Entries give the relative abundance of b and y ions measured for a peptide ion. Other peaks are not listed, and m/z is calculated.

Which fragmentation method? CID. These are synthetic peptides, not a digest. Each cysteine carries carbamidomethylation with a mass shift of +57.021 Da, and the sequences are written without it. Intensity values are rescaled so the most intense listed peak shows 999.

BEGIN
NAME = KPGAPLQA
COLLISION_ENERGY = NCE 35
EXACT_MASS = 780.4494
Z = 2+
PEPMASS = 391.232
346.708 [999] [b7++] 564.350 [290] [b6] 354.214 [210] [b4] 428.250 [170] [y4] 692.409 [90] [b7]
226.155 [50] [b2] 218.114 [40] [y2] 282.679 [30] [b6++] 556.309 [20] [y6] 451.266 [10] [b5]
END

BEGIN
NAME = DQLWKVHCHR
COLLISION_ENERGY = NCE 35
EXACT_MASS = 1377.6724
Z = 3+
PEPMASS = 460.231
568.301 [999] [y8++] 511.759 [710] [y7++] 244.093 [313] [b2] 418.719 [144] [y6++] 472.209 [132] [y3]
602.788 [108] [b9++] 609.267 [96] [y4] 305.137 [84] [y4++] 354.672 [84] [y5++] 357.177 [84] [b3]
708.336 [72] [y5] 175.119 [60] [y1] 312.178 [36] [y2] 454.243 [36] [b7++] 534.258 [24] [b8++]
543.256 [24] [b4] 236.608 [12] [y3++] 770.420 [12] [b6] 836.431 [12] [y6]
END

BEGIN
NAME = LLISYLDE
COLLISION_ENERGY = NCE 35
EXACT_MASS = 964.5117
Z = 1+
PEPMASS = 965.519
818.466 [999] [b7] 703.439 [829] [b6] 590.355 [729] [b5] 739.351 [250] [y6] 539.235 [170] [y4]
626.267 [170] [y5] 427.292 [60] [b4] 376.171 [50] [y3] 852.435 [40] [y7] 340.259 [20] [b3]
END

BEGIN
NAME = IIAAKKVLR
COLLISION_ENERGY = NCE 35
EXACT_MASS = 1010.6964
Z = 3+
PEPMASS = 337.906
393.271 [999] [y7++] 449.813 [270] [y8++] 227.175 [100] [b2] 175.119 [30] [y1] 322.234 [30] [y5++]
258.187 [20] [y4++] 288.203 [20] [y2] 357.753 [20] [y6++] 387.271 [20] [y3] 298.213 [10] [b3]
369.250 [10] [b4] 419.300 [10] [b8++]
END

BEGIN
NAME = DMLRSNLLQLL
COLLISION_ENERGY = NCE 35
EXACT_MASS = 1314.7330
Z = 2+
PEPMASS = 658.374
592.826 [999] [b10++] 536.284 [490] [b9++] 1071.562 [450] [b9] 943.503 [340] [b8] 599.413 [220] [y5]
830.419 [220] [b7] 245.186 [110] [y2] 486.329 [100] [y4] 373.245 [90] [y3] 600.860 [50] [y10++]
472.255 [40] [b8++] 516.260 [40] [b4] 535.340 [30] [y9++] 603.292 [30] [b5] 717.335 [30] [b6]
800.488 [30] [y7] 956.589 [30] [y8] 713.456 [20] [y6] 1069.673 [20] [y9] 1184.646 [20] [b10]
478.798 [10] [y8++]
END

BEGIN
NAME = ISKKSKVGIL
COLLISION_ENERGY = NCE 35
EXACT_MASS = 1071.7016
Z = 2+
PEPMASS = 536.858
471.311 [999] [b9++] 480.316 [809] [y9++] 744.498 [689] [y7] 616.403 [659] [y6] 436.800 [470] [y8++]
414.769 [310] [b8++] 457.313 [250] [b4] 828.530 [200] [b8] 771.509 [110] [b7] 672.440 [100] [b6]
872.593 [100] [y8] 329.218 [80] [b3] 201.123 [60] [b2] 245.186 [60] [y2] 386.258 [60] [b7++]
401.276 [60] [y4] 529.371 [60] [y5] 959.625 [60] [y9] 941.614 [50] [b9] 372.753 [40] [y7++]
544.345 [40] [b5] 302.207 [20] [y3] 336.724 [20] [b6++]
END

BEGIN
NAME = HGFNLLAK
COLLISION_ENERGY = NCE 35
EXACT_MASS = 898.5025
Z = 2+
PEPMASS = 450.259
762.451 [999] [y7] 682.367 [629] [b6] 753.404 [569] [b7] 569.283 [500] [b5] 705.429 [380] [y6]
218.150 [310] [y2] 195.088 [230] [b2] 147.113 [170] [y1] 558.361 [110] [y5] 331.234 [90] [y3]
342.156 [80] [b3] 456.199 [70] [b4] 341.687 [50] [b6++] 444.318 [30] [y4] 285.145 [20] [b5++]
END

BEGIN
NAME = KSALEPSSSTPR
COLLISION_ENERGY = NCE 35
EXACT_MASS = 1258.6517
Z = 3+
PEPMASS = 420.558
366.188 [999] [y7++] 357.195 [799] [b7++] 529.298 [799] [b5] 460.251 [400] [y4] 547.283 [400] [y5]
713.383 [400] [b7] 272.172 [200] [y2] 274.145 [200] [y5++] 373.219 [200] [y3] 400.255 [200] [b4]
END

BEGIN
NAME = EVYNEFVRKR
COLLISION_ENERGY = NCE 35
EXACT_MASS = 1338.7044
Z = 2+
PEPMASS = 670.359
1165.600 [999] [b9] 605.838 [984] [y9++] 556.304 [250] [y8++] 705.452 [162] [y5] 1037.505 [147] [b8]
303.214 [132] [y2] 353.230 [118] [y5++] 635.267 [118] [b5] 459.315 [73] [y3] 474.772 [59] [y7++]
558.383 [59] [y4] 229.118 [44] [b2] 417.751 [44] [y6++] 583.304 [44] [b9++] 948.537 [44] [y7]
506.225 [29] [b4] 782.336 [29] [b6] 834.494 [29] [y6] 1111.601 [29] [y8]
END

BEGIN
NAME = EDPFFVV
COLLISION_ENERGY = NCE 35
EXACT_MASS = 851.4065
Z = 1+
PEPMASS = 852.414
735.335 [999] [b6] 636.266 [360] [b5] 608.344 [240] [y5] 489.198 [20] [b4]
END

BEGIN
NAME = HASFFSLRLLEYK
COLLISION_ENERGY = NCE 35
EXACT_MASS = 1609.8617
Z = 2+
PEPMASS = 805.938
732.885 [999] [b12++] 651.354 [760] [b11++] 1301.700 [601] [b11] 1402.773 [545] [y11] 737.409 [477] [y12++]
310.176 [329] [y2] 1172.657 [284] [b10] 1021.604 [182] [y8] 1168.672 [182] [y9] 701.890 [170] [y11++]
790.388 [170] [b7] 1315.741 [159] [y10] 946.489 [136] [b8] 665.387 [125] [y5] 677.304 [114] [b6]
586.832 [102] [b10++] 590.272 [102] [b5] 439.219 [91] [y3] 821.488 [91] [y6] 584.840 [79] [y9++]
934.572 [79] [y7] 1059.573 [79] [b9] 1464.763 [79] [b12] 1473.810 [79] [y12] 552.303 [68] [y4]
443.204 [57] [b4] 296.135 [45] [b3] 658.374 [45] [y10++] 530.290 [34] [b9++] 395.698 [23] [b7++]
473.748 [23] [b8++] 339.156 [11] [b6++]
END

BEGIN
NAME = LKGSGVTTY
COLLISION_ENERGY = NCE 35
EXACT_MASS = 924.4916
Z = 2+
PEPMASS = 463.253
744.425 [999] [b8] 542.330 [869] [b6] 182.081 [549] [y1] 643.377 [509] [b7] 283.129 [470] [y2]
384.177 [460] [y3] 684.320 [400] [y7] 242.186 [230] [b2] 812.415 [100] [y8] 386.240 [90] [b4]
372.716 [80] [b8++] 540.266 [60] [y5] 627.298 [40] [y6] 322.192 [30] [b7++] 443.261 [30] [b5]
483.245 [20] [y4]
END

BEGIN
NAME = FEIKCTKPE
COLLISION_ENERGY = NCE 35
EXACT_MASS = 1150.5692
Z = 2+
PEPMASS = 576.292
438.236 [999] [y7++] 245.113 [759] [y2] 907.471 [669] [b7] 277.118 [500] [b2] 634.286 [390] [y5]
875.466 [320] [y7] 762.381 [300] [y6] 390.202 [200] [b3] 518.297 [200] [b4] 779.376 [200] [b6]
502.758 [180] [y8++] 474.256 [110] [y4] 373.208 [100] [y3] 381.694 [100] [y6++] 678.328 [90] [b5]
454.239 [30] [b7++] 1004.523 [20] [b8]
END